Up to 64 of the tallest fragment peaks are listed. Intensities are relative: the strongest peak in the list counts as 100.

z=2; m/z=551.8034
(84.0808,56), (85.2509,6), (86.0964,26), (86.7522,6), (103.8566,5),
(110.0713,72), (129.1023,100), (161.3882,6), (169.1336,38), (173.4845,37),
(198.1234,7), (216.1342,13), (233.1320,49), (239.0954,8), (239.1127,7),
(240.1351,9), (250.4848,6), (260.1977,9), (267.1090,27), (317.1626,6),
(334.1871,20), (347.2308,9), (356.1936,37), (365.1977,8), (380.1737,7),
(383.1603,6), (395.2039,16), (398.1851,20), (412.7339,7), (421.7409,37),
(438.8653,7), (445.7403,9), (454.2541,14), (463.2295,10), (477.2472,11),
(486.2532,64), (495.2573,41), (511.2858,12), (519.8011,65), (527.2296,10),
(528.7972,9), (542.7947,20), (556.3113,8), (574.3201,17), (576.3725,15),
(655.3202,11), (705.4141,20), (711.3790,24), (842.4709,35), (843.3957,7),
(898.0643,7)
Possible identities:
- M(+15.99)LHEKTSKL [99%]
Modifications: oxidation on M1
Formula: C47H83N13O15S
Monoisotopic mass: 1101.5852 Da
Mass error: +6.4 ppm
Cleavages seen: 7 of 8
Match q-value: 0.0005
Protein's organism: Homo sapiens
Precursor neutral mass: 1101.592 Da
Peaks accounted for: 84.0808 imm K-17, 86.0964 imm L/I, 110.0713 imm H, 233.1320 a2, 260.1977 y2, 334.1871 b3-64, 347.2308 y3, 380.1737 b3-18, 395.2039 internal HEK, 398.1851 b3, 412.7339 y7-18^2+, 421.7409 y7^2+, 463.2295 b4-64, 477.2472 b8-18^2+, 486.2532 b8^2+, 519.8011 precursor-64^2+, 527.2296 b4, 542.7947 precursor-18^2+, 576.3725 y5, 655.3202 b5, 705.4141 y6, 842.4709 y7, 843.3957 b7

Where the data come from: Taxon: Homo sapiens. The peptides went into the measurement without being digested by a protease. The spectra come from Orbitrap Fusion, and fragmentation was by HCD.